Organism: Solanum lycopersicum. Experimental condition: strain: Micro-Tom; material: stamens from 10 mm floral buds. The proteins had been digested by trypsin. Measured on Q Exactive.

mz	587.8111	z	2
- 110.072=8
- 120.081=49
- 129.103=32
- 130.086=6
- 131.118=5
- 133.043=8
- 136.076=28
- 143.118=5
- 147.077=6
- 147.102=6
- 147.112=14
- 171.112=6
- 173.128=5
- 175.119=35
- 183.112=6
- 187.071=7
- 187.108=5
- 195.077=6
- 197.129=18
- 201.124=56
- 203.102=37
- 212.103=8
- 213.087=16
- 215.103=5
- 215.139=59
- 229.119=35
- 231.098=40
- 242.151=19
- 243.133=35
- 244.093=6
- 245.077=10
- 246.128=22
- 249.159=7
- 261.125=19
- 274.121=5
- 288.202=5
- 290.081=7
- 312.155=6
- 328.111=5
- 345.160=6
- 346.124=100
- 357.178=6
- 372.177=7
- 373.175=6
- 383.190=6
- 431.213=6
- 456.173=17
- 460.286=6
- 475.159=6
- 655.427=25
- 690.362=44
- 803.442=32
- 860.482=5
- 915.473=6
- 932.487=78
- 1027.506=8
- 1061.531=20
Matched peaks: {"y7": 932.487, "a2": 215.139, "y5": 690.362, "b2": 243.133, "y1": 175.119, "y6": 803.442, "y8": 1061.531, "Imm-C(cam)": 133.043, "b3": 372.177, "y2": 288.202}
First choice: LEEIC[+57.0215]ELLR (99%)
Precursor error: +1.1 ppm
Matched intensity: 31%
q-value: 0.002
Protein match: VHS domain-containing protein (LOC101262807, A0A3Q7GV52)
Stretches of unproven order: C5-L7